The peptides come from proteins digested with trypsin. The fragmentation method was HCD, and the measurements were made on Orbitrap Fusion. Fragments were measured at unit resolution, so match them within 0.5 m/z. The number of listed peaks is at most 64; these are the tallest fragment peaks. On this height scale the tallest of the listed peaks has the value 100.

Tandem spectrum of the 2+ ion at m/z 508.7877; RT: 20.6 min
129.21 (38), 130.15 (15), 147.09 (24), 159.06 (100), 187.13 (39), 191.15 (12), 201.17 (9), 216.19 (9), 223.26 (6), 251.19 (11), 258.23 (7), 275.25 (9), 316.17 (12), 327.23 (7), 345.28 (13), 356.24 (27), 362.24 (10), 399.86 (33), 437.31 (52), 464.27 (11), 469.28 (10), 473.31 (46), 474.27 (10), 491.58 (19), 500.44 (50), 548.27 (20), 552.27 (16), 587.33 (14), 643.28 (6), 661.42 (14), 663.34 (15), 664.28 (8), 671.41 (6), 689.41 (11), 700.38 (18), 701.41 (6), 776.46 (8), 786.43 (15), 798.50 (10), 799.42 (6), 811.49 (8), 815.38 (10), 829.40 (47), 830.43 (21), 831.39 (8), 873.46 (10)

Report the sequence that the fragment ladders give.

The precursor ion at m/z 508.7877 carries charge 2+, so its neutral mass is 1015.561 Da.

For the y series, read from the C-terminus and start from water plus a proton (19.018):
y1 147.09: +128.07 = K/Q
y2 275.25: +128.16 = K/Q
y3 362.24: +86.99 = S
y4 548.27: +186.03 = W
y5 661.42: +113.15 = L/I
y6 798.50: +137.08 = H
MH+ minus the last y ion: 218.07 = possibly A + F, or A + M(+15.99), or C + D, or M + S (order not shown)

Beginning at a proton (1.007), read the b ions from the N-terminus:
b? 356.24: +355.23 = a stretch of undetermined residues
b? 469.28: +113.04 = L/I

Result: [gap 218.07]HLWS(K/Q)(K/Q), incomplete where a mass is shown. Leu and Ile weigh the same, so both are written L.

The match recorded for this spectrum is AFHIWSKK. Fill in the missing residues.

- AF: calculated 218.106, observed 218.07
The peptide's calculated mass is 1015.560 Da.

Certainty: very high, 99%
Matched peaks:
147.09  y1
275.25  y2
362.24  y3
548.27  y4
661.42  y5
798.50  y6
399.86  y6^2
473.31  y7^2
356.24  b3
469.28  b4
129.21  y1-H2O
258.23  y2-NH3
345.28  y3-NH3
643.28  y5-H2O
201.17  b2-H2O
191.15  a2
159.06  imm. W
799.42  y6 13C